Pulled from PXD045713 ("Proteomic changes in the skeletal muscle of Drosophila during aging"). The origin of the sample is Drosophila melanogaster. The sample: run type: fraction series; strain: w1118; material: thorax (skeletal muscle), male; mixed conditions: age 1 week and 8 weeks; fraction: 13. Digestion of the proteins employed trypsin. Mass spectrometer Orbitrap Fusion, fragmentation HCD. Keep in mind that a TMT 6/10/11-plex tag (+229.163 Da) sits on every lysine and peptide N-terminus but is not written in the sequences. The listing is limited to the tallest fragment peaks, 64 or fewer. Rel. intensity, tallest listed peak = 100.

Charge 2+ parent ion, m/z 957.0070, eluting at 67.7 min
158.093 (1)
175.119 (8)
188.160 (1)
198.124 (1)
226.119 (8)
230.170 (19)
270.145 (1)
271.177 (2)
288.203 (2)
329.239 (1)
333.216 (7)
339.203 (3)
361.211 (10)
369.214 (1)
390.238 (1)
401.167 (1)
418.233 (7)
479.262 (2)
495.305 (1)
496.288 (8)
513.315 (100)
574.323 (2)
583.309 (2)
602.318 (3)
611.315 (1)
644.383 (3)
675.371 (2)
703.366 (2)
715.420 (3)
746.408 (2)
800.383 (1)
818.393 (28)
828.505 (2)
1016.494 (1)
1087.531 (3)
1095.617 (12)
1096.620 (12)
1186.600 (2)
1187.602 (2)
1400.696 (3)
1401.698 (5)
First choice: MGPSTDPTAVVDPQLR (0.99)
Precursor mass error: +3.5 ppm
Intensity explained: 95%
Bonds covered: 11 of 15
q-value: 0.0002
Residues whose order the peaks leave open: P3-S4, P7-T8, V11-D12, P13-Q14
Annotated peaks:
158.093 → y1-NH3
175.119 → y1
198.124 → int(PQ-CO)
226.119 → int(PQ)
230.170 → tag ion
270.145 → int(PTA)
271.177 → y2-NH3
288.203 → y2
333.216 → a1
339.203 → int(PQL)
361.211 → b1
369.214 → int(PTAV)
390.238 → a2
401.167 → int(PSTD)
418.233 → b2
495.305 → y4-H2O
496.288 → y4-NH3
513.315 → y4
574.323 → a4
583.309 → int(PTAVVD)
602.318 → b4
611.315 → y5-NH3
675.371 → a5
703.366 → b5
800.383 → b6-H2O
818.393 → b6
1016.494 → b8
1087.531 → b9
1095.617 → y10
1096.620 → y10 iso1
1186.600 → b10
1187.602 → b10 iso1
1400.696 → b12
1401.698 → b12 iso1